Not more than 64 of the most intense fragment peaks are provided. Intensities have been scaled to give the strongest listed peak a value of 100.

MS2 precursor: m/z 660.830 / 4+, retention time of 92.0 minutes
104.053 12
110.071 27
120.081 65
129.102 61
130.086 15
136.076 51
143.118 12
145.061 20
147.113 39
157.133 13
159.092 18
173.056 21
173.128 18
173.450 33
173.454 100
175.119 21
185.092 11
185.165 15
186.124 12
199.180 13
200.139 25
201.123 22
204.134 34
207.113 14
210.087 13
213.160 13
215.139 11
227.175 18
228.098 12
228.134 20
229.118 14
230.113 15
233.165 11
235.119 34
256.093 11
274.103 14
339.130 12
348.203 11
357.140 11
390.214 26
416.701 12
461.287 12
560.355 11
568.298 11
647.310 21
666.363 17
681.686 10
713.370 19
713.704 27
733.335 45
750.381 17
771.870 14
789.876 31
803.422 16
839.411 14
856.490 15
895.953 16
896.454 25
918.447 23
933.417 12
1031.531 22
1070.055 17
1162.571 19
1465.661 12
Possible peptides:
* N[+0.9840]GTTQPHILVIGDMMLDHYLWGK (confident, 98%)
PTMs: deamidation on N1 | Elemental formula: C119H182N30O34S2 | Monoisotopic mass: 2639.2876 Da | Intensity explained: 64% | Cleavages seen: 16 of 22 | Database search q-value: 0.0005
Peak labels: 147.113 y1, 204.134 y2, 390.214 y3, 666.363 y5, 803.422 y6, 918.447 y7, 1031.531 y8, 1162.571 y9, 647.310 y10 2+, 1465.661 y12, 733.335 y12 2+, 789.876 y13 2+, 839.411 y14 2+, 895.953 y15 2+, 713.370 y18 3+, 173.056 b2, 274.103 b3, 129.102 y1-H2O, 130.086 y1-NH3, 186.124 y2-H2O, 256.093 b3-H2O, 357.140 b4-H2O, 416.701 b8-H2O 2+, 145.061 a2, 185.165 int(LV-CO), 199.180 int(IL-CO), 201.123 int(LD-CO), 213.160 int(LV), 227.175 int(IL), 229.118 int(LD), 230.113 int(TQ), 235.119 int(PH), 348.203 int(PHI), 461.287 int(PHIL), 560.355 int(PHILV), 104.053 M immonium, 110.071 H immonium, 136.076 Y immonium, 159.092 W immonium, 713.704 y18 3+ 13C, 896.454 y15 2+ 13C

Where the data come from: Species listed for the study: Sulfurospirillum multivorans and Sulfurospirillum cavolei NBRC 109482. Conditions of this sample: material: cells; extract: crude extract, short SDS gel cleanup. Proteins were subjected to digestion with trypsin. Mass spectrometer: Orbitrap Fusion. Fragmentation method: HCD.